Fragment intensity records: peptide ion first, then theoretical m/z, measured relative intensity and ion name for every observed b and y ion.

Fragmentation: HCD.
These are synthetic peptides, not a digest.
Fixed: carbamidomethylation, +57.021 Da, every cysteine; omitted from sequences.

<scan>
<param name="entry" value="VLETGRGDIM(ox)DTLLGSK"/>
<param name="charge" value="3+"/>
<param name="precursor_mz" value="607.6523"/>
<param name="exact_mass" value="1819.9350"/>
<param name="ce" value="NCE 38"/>
<mzs>147.113 213.160 234.145 291.166 404.250 443.250 517.334 618.382 733.409 740.377 804.898 828.421 861.441</mzs>
<intensities>5102 5161 4184 9999 5322 359 1328 2190 1131 1699 2556 1316 1261</intensities>
<annotation>"y1" "b2" "y2" "y3" "y4" "b4" "y5" "y6" "y7" "y14^2+" "y15^2+" "b8" "y16^2+"</annotation>
</scan>

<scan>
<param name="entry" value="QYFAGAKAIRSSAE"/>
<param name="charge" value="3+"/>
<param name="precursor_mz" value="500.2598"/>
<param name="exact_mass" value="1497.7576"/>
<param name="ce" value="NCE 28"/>
<mzs>148.060 219.098 292.129 367.196 393.162 431.243 439.198 466.762 495.272 510.235 530.791 549.263 597.325 604.325 640.841 662.347 676.359 685.857 733.384 861.479 932.516 989.537 1060.575</mzs>
<intensities>4443 442 490 221 85 1246 47 604 6855 41 9999 1283 44 8886 68 1517 372 1863 2768 330 77 175 102</intensities>
<annotation>"y1" "y2" "b2" "y7^2+" "y4" "y8^2+" "b3" "y9^2+" "y10^2+" "b4" "y11^2+" "y5" "b11^2+" "y12^2+" "b12^2+" "y6" "b13^2+" "y13^2+" "y7" "y8" "y9" "y10" "y11"</annotation>
</scan>

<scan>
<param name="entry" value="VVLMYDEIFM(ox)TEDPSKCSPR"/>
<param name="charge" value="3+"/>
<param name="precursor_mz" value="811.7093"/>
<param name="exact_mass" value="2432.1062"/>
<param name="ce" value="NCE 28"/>
<mzs>175.119 199.144 312.228 359.204 416.211 519.234 735.821 792.363 831.414 914.398 995.930 1037.962 1061.450 1075.484 1117.992 1176.531</mzs>
<intensities>2405 9477 4423 715 941 1020 1062 1115 5971 3823 6767 2091 9135 1150 9999 1007</intensities>
<annotation>"y1" "b2" "b3" "y3" "y7^2+" "y4" "y12^2+" "y13^2+" "y7" "y15^2+" "y16^2+" "b17^2+" "y17^2+" "y9" "y18^2+" "y10"</annotation>
</scan>

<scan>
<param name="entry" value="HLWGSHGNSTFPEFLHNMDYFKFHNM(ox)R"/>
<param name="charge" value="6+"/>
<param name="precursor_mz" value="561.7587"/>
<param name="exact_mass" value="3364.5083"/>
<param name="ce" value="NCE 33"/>
<mzs>175.119 251.150 359.675 360.666 388.185 424.713 436.197 445.207 488.723 539.247 552.578 573.256 637.293 639.296 682.310 714.661 720.325 759.834 828.364</mzs>
<intensities>3816 9999 1797 1313 2614 1214 3235 9027 3476 2749 1232 2588 1608 1938 1738 4182 4663 1942 3332</intensities>
<annotation>"y1" "b2" "b6^2+" "y5^2+" "b7^2+" "y6^2+" "y3" "b8^2+" "b9^2+" "b10^2+" "y12^3+" "y4" "y9^2+" "y14^3+" "y15^3+" "y16^3+" "y5" "y11^2+" "y12^2+"</annotation>
</scan>

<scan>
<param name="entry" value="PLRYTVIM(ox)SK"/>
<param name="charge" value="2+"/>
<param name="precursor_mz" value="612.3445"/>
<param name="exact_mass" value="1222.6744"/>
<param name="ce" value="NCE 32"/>
<mzs>147.113 211.144 234.145 316.182 365.716 367.245 381.180 422.258 494.264 495.776 507.276 530.309 563.818 593.333 631.356 694.380 730.425 843.509 857.444 990.544 1077.576</mzs>
<intensities>4116 439 7182 233 1067 1067 3320 1444 1354 1245 470 427 302 375 1605 391 7695 9999 600 2842 1059</intensities>
<annotation>"y1" "b2" "y2" "b5^2+" "b6^2+" "b3" "y3" "b7^2+" "y4" "b8^2+" "y8^2+" "b4" "y9^2+" "y5" "b5" "y6" "b6" "b7" "y7" "b8" "b9"</annotation>
</scan>

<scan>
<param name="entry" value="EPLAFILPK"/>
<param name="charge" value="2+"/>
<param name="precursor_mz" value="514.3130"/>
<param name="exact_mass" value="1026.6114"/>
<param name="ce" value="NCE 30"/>
<mzs>147.113 227.103 244.166 357.250 449.792 470.334 617.402 688.439 801.523</mzs>
<intensities>2710 509 9999 4089 1100 1645 6611 4797 3635</intensities>
<annotation>"y1" "b2" "y2" "y3" "y8^2+" "y4" "y5" "y6" "y7"</annotation>
</scan>

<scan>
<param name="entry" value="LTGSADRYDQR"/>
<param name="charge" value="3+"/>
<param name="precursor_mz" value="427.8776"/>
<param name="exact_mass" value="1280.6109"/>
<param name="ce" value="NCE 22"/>
<mzs>175.119 215.139 303.178 369.188 426.702 462.220 490.228 505.736 534.247 581.268 584.771</mzs>
<intensities>17 1343 1304 153 88 130 65 338 9999 59 6889</intensities>
<annotation>"y1" "b2" "y2" "y5^2+" "y6^2+" "y7^2+" "b9^2+" "y8^2+" "y9^2+" "y4" "y10^2+"</annotation>
</scan>